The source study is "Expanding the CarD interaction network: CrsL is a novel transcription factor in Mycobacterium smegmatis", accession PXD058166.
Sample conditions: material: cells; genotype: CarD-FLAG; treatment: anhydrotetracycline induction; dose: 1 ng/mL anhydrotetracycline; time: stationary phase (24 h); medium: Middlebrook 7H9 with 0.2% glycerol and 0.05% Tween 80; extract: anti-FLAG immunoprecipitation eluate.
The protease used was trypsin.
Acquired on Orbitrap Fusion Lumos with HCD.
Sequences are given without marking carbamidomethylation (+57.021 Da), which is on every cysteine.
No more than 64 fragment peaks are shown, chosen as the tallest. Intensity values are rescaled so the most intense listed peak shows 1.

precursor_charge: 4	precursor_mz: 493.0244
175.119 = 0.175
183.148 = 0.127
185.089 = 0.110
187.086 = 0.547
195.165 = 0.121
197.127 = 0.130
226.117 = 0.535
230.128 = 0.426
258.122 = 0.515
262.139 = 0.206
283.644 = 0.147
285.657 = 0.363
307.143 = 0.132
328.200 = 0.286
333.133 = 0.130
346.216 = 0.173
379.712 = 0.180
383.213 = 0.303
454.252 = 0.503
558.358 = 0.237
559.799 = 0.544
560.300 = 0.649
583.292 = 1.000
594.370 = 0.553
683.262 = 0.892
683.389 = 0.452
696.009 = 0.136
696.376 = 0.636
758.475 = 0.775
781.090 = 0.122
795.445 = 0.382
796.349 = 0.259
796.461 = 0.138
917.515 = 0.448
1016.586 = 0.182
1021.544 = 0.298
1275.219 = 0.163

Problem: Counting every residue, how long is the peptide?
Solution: Number of residues: 17.

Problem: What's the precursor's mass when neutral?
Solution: Subtract 1.00728 from the m/z and multiply the result by 4: 1968.068 Da.

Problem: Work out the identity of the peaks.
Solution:
m/z 175.12: y1 +R
m/z 383.21: y3 +AH
m/z 454.25: y4 +A
m/z 583.29: y5 +E
m/z 696.38: y6 +I
m/z 795.45: y7 +V
m/z 1021.54: y9 +PE
m/z 559.80: y10 2+ +P
m/z 258.12: b2 +AW
m/z 230.13: a2
m/z 560.30: y10 2+ M+1

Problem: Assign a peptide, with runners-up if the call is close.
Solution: AWLQRPVPPEVIEAAHR (prob. 0.99)

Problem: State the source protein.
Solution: Uncharacterized protein (MSMEG_3383, A0QXQ1), residues 26 to 42.

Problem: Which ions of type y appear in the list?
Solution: y1, y3, y4, y5, y6, y7, y9 and y10.

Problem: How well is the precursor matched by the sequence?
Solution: The error is -0.4 ppm, given a calculated m/z of 493.0246.

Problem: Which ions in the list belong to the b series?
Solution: b2.